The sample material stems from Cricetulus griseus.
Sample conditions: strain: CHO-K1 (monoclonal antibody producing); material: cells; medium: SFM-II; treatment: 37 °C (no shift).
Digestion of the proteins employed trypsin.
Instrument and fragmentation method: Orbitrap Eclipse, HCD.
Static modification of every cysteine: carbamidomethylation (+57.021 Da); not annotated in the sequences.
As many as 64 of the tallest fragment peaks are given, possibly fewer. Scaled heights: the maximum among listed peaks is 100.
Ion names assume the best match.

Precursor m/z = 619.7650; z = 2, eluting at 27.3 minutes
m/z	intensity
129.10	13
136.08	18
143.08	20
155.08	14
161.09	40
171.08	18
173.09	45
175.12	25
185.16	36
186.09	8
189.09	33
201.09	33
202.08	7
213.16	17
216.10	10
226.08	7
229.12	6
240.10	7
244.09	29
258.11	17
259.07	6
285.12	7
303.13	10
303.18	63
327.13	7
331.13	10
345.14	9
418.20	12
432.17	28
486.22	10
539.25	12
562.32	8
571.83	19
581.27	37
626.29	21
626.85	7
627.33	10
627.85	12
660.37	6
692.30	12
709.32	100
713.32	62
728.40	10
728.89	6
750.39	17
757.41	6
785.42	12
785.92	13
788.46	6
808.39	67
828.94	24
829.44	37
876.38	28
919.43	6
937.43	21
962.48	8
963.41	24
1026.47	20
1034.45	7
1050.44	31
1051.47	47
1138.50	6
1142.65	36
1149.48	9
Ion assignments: {"immonium Y": 136.08, "a2": 161.09, "b2-H2O": 171.08, "y1": 175.12, "b2": 189.09, "b3-H2O": 258.11, "b4-H2O": 345.14, "y5": 539.25, "y6": 626.29, "y7": 713.32, "y8": 876.38, "y9": 963.41, "y10": 1050.44}
Leading candidate: STSSYSSSGYGR
Reliability: 0.99
Mods: none | Theoretical neutral mass: 1237.5211 Da | Mass error: -4.6 ppm | Backbone bonds with an ion: 7 of 11 | Precursor neutral mass: 1237.515 Da | Specificity: one end was not made by the enzyme